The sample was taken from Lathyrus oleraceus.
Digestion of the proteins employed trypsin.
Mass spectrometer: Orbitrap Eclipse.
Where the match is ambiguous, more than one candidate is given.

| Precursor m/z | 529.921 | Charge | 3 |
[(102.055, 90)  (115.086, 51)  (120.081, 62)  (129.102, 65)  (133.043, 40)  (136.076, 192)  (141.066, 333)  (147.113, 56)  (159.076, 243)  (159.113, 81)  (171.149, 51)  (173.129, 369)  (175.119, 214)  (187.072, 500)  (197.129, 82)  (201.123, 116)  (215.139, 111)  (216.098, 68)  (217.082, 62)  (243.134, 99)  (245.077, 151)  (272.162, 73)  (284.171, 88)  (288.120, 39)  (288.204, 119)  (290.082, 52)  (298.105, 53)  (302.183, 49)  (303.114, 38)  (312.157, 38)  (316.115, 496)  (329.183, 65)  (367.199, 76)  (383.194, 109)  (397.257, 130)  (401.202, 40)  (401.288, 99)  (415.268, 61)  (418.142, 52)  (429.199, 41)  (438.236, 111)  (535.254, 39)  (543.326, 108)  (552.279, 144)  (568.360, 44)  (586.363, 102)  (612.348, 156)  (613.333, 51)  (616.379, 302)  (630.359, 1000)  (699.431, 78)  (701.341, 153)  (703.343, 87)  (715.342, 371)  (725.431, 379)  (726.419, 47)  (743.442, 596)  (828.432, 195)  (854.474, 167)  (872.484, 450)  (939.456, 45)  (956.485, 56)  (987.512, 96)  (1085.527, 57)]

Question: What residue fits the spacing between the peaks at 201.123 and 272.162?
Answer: It works out to 71.039, which fits alanine (A) (residue mass 71.037).

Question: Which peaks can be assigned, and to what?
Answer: 102.055 [Imm-E], 129.102 [y1-H2O], 133.043 [Imm-C(cam)], 136.076 [Imm-Y], 147.113 [y1], 173.129 [a2], 201.123 [b2], 272.162 [b3], 367.199 [y3], 438.236 [y4], 535.254 [y5-NH3], 552.279 [y5], 715.342 [y6], 828.432 [y7], 939.456 [y8-NH3], 956.485 [y8], 1085.527 [y9]

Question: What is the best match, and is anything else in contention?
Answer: SLAAC[+57.0215]EQLYNAGYK
Reliability: 99%
Other possibilities: n/a

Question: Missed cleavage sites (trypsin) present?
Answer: Zero missed sites.